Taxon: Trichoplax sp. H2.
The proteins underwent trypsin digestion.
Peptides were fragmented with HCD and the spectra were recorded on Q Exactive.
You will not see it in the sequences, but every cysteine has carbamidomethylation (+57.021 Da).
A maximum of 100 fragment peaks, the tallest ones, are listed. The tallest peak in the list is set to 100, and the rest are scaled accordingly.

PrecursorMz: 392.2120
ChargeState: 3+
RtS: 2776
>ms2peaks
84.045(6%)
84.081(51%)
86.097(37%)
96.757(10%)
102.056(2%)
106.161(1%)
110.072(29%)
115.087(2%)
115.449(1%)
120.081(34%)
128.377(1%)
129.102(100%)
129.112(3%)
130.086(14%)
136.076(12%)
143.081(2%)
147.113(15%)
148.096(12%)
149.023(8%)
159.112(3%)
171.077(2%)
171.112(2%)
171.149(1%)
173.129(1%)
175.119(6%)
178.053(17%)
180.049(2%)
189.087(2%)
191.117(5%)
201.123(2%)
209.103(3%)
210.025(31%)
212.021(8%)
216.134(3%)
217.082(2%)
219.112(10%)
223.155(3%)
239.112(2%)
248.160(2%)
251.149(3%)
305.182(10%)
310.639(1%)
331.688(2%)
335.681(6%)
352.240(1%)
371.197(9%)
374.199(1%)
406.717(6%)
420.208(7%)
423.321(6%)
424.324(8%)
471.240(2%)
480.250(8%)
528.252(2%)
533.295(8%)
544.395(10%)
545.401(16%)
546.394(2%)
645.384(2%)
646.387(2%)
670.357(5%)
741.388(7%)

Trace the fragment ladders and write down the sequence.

Neutral precursor mass: 1173.614 Da, from m/z 392.2120 at charge 3+.

y ions, from the C-terminus, starting at water plus a proton (19.018):
y1 147.113: +128.095 = K
y2 248.160: +101.047 = T
y3 305.182: +57.022 = G
y4 420.208: +115.026 = D
y5 533.295: +113.087 = L/I
y6 670.357: +137.062 = H
y7 741.388: +71.031 = A
What is left from the last y ion to MH+: 433.23 = a gap, left open

Result: <gap 433.23>AHLDGTK, incomplete where a mass is shown. Read L as L or I.

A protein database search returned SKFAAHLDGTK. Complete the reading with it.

Gap 433.23 -> SKFA (433.233)
Total: 1173.614 Da calculated, 1173.614 Da from the precursor.

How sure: 0.99
Explained peaks:
84.08 Imm-K-NH3
86.10 Imm-L/I
110.07 Imm-H
120.08 Imm-F
129.10 y1-H2O
130.09 y1-NH3
147.11 y1
216.13 b2
248.16 y2
305.18 y3
335.68 y6++
371.20 y7++
406.72 y8++
420.21 y4
471.24 y9-H2O++
480.25 y9++
533.30 y5
670.36 y6
741.39 y7